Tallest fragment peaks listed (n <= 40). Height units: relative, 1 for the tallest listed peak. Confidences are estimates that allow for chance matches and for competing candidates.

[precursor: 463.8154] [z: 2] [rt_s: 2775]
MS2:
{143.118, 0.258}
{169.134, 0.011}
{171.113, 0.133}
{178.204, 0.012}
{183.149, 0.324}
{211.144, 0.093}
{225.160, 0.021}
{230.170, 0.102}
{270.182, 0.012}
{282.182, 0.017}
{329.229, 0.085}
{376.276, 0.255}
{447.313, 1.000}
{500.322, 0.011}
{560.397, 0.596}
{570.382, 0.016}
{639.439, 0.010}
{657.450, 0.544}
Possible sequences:
1. GIVPLAK(+229.16) | 0.99
Modifications: a TMT 6/10/11-plex tag on K7 | Calculated monoisotopic mass: 925.6163 Da | Matched intensity: 98% | Bond coverage: 5 of 6 | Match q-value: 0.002 | Source protein: Protein disulfide-isomerase A3 (Pdia3, P27773) | Position in protein: 76-82 | Species: Mus musculus | Precursor neutral mass: 925.616 Da
Peak labels: y2 at 447.313; y3 at 560.397; y4 at 657.450; internal-PL-28 at 183.149; a2 at 143.118; y1 at 376.276; b2 at 171.113; cleaved tag at 230.170; internal-PL at 211.144; y4^2+ at 329.229; internal-PLA at 282.182; b3 at 270.182; y4-18 at 639.439

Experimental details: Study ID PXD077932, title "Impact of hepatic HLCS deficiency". Sampled organism(s): Mus musculus. Experimental condition: run type: fraction series; material: liver; genotype: Hlcs floxed; time: 24 h fasted; tmt mix: eGFP-injected control and iCre-injected Hlcs liver knockout; fraction: 3. Proteins were digested with trypsin. Acquisition: HCD on Orbitrap Fusion Lumos.